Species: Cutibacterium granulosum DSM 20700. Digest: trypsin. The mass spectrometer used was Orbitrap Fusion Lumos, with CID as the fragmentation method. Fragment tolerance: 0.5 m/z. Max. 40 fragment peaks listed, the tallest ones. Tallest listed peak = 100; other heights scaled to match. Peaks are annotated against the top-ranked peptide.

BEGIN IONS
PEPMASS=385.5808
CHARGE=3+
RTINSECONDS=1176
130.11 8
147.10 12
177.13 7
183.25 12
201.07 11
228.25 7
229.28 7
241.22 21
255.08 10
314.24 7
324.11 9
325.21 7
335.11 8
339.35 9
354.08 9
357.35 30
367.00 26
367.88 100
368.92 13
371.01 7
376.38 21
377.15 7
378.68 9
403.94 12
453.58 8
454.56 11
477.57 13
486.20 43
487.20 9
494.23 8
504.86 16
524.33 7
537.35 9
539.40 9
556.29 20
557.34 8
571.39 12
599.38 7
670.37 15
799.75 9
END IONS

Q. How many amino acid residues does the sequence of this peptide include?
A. Its length is 10 residues.

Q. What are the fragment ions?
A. 130.11 -> y1-NH3+ | 147.10 -> y1+ | 335.11 -> y6++ | 357.35 -> y3+ or b3+ | 486.20 -> b4+ | 487.20 -> b4+ iso1 | 504.86 -> b9++ | 556.29 -> y5+ | 557.34 -> y5+ iso1 | 599.38 -> b5+ | 670.37 -> b6+

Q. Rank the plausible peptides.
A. RSIEIAKPIK
Conf.: 99%

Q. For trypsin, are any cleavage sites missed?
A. The count is 1, after R1.

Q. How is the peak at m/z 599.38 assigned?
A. It is b5+ at m/z 599.38: the first 5 residues (RSIEI), charge 1+.

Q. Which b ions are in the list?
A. b4, b5, b6 and b9.